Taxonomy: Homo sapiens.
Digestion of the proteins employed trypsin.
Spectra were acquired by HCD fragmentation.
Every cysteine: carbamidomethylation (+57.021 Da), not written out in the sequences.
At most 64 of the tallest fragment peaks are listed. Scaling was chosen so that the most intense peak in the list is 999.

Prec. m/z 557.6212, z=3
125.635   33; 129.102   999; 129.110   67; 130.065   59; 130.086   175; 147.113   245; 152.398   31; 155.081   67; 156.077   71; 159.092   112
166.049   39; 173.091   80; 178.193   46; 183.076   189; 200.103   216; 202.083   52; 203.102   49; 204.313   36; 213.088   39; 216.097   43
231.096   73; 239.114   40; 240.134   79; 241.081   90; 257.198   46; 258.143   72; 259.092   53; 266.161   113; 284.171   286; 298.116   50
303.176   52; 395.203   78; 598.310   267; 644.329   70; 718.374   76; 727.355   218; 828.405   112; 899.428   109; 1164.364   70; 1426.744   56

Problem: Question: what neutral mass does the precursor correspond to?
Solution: The neutral mass is 1669.842 Da, from (m/z − 1.00728) × 3.

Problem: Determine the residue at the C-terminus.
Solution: K = lysine.

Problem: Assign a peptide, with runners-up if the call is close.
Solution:
1. KKKEEEATEWQHK (0.99)

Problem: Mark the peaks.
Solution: 129.102 [b2 2+], 130.086 [y1-NH3], 147.113 [y1], 155.081 [internal-AT-H2O], 159.092 [immonium W], 173.091 [internal-AT], 203.102 [internal-TE-CO], 213.088 [internal-TE-H2O], 231.096 [internal-TE], 240.134 [internal-KE-H2O], 241.081 [internal-EE-H2O], 257.198 [b2], 258.143 [internal-KE], 259.092 [internal-EE], 266.161 [y2-H2O], 284.171 [y2], 395.203 [y3-NH3], 598.310 [y4], 727.355 [y5], 828.405 [y6], 899.428 [y7]

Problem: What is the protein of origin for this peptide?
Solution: Radixin (RDX, P35241), residues 436 to 448.

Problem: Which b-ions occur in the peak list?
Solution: b2.

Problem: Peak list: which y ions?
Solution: y1, y2, y4, y5, y6 and y7.

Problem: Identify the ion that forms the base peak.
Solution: Assignment for m/z 129.102: b2 2+, i.e. the first 2 residues (KK), charge 2+.